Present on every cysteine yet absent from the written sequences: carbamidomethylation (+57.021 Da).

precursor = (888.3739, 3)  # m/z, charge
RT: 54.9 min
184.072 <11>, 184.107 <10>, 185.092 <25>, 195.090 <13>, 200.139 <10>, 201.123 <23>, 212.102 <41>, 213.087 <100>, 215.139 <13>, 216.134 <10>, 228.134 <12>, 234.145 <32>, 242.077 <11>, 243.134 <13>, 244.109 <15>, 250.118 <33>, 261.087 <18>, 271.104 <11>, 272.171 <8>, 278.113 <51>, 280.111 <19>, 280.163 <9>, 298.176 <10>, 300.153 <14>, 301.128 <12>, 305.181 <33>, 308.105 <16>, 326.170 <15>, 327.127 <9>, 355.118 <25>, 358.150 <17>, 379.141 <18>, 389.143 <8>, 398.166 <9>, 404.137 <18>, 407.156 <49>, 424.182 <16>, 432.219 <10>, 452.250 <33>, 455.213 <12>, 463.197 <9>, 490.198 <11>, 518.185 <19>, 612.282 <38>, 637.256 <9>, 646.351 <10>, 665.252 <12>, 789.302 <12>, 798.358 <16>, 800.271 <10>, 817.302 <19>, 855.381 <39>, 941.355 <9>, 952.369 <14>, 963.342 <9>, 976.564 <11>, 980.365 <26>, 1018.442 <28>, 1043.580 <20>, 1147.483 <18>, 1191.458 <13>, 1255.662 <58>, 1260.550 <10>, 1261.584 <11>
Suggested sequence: GSGNFCGHYPNPDIEYGWCFASK - 0.99
PTMs: only the fixed ones | Monoisotopic mass: 2662.1005 Da | Mass error: -0.3 ppm | Explained intensity: 40% | Backbone bonds with an ion: 12 of 22 | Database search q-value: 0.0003
Ion assignments: {"y7": 855.381, "y5": 612.282, "y4": 452.250, "y3": 305.181, "y2": 234.145, "y8": 1018.442, "b9": 980.365, "internal CGH": 355.118, "b8": 817.302, "y9": 1147.483, "internal CFA": 379.141, "internal GWC": 404.137, "internal GHY": 358.150, "internal PNPD": 424.182, "y6": 798.358, "internal PDI": 326.170, "a9": 952.369, "b11": 1191.458, "internal PDIE": 455.213, "a8": 789.302, "b3-H2O": 184.072, "b8-NH3": 800.271, "y2-H2O": 216.134, "internal NPD": 327.127, "b9-NH3": 963.342, "b5": 463.197}
Looks chimeric with: NYELPDGQVITIGAER, 2+, precursor 887.95. Ions: b2 278.113, b3 407.156, y4 432.219, y6 646.351, y10 1043.580, y12 1255.662

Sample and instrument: Proteolytic enzyme: trypsin. Fragmentation method: HCD.